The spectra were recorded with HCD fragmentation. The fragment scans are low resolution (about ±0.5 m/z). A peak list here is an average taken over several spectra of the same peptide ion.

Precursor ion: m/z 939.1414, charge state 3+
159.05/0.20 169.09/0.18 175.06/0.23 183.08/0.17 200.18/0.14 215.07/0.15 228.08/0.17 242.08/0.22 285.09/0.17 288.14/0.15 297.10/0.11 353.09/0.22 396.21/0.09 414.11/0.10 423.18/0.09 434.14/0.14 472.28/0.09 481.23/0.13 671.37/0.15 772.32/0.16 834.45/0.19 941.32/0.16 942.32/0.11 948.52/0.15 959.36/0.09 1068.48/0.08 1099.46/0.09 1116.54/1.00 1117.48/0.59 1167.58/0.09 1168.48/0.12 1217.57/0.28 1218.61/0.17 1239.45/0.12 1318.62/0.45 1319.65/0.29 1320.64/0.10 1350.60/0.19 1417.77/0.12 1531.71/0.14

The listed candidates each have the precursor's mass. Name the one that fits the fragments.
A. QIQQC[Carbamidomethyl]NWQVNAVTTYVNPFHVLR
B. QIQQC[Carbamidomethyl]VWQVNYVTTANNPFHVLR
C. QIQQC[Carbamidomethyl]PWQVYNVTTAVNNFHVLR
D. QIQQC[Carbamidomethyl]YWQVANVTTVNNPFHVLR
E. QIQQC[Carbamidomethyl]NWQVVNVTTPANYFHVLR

E. The matched b and y ions number 5 for A, 6 for B, 6 for C, 4 for D and 12 for E.

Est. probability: 99%
Annotation:
y9: 1116.54
y9 M+1: 1117.48
y11: 1318.62
y11 M+1: 1319.65
y10: 1217.57
y1: 175.06
b2: 242.08
b3-NH3: 353.09
Imm-W: 159.05
y6: 834.45
y10 M+1: 1218.61
b7-NH3: 941.32
b6: 772.32
y5: 671.37
y7: 948.52
y2: 288.14
y13: 1531.71
b4-NH3: 481.23
y12: 1417.77
b9-NH3: 1168.48
b7-NH3 M+1: 942.32
b9-H2O: 1167.58
y9-NH3: 1099.46
b8-H2O: 1068.48